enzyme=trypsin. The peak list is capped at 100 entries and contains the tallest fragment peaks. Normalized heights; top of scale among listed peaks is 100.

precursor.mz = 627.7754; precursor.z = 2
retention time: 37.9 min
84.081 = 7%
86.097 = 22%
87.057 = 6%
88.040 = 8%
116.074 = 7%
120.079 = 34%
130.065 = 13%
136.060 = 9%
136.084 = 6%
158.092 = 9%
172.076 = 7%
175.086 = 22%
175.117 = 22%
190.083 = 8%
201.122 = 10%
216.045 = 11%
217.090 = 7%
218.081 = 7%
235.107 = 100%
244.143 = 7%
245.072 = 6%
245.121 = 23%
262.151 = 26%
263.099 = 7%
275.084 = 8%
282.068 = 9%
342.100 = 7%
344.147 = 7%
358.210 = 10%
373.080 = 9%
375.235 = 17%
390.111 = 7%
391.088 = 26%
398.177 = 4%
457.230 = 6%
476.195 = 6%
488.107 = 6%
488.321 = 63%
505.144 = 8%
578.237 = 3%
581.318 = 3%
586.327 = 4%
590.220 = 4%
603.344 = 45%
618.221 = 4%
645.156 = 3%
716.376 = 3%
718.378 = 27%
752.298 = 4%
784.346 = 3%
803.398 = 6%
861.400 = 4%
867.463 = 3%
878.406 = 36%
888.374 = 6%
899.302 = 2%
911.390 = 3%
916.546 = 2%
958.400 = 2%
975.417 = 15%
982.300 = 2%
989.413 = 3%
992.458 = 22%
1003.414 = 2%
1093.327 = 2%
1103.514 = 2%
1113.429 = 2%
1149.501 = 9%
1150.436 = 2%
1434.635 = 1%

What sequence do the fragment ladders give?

Neutral mass 1253.536 Da (precursor m/z 627.7754, 2+).

y series, reading in from the C-terminus, initial value water plus a proton (19.018):
y1 175.117: +156.099 = R
y2 262.151: +87.034 = S
y3 375.235: +113.084 = L/I
y4 488.321: +113.086 = L/I
y5 603.344: +115.023 = D
y6 718.378: +115.034 = D
y7 878.406: +160.028 = C(+57.02)
y8 992.458: +114.052 = N
Last y -> MH+ (whole peptide): 262.09 = possibly D + F, or M + M

So far the sequence reads (262.09 Da)NC(cam)DDLLSR, with masses in place of the unread parts. Each L may be isoleucine.

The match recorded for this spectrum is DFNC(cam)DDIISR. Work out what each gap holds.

DF accounts for the 262.09 gap (calc. 262.095).
The peptide's calculated mass is 1253.535 Da.

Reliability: very strong
Peak labels: y1 175.117, y2 262.151, y3 375.235, y4 488.321, y5 603.344, y6 718.378, y7 878.406, y8 992.458, b2 263.099, y1-NH3 158.092, y2-H2O 244.143, y2-NH3 245.121, y3-NH3 358.210, y5-NH3 586.327, y7-NH3 861.400, b8-H2O 975.417, a1 88.040, a2 235.107, internal IS 201.122, internal NC(cam) 275.084, internal DDI 344.147, internal NC(cam)D 390.111, internal C(cam)DD 391.088, internal DDII 457.230, Imm-L/I 86.097, Imm-N 87.057, Imm-F 120.079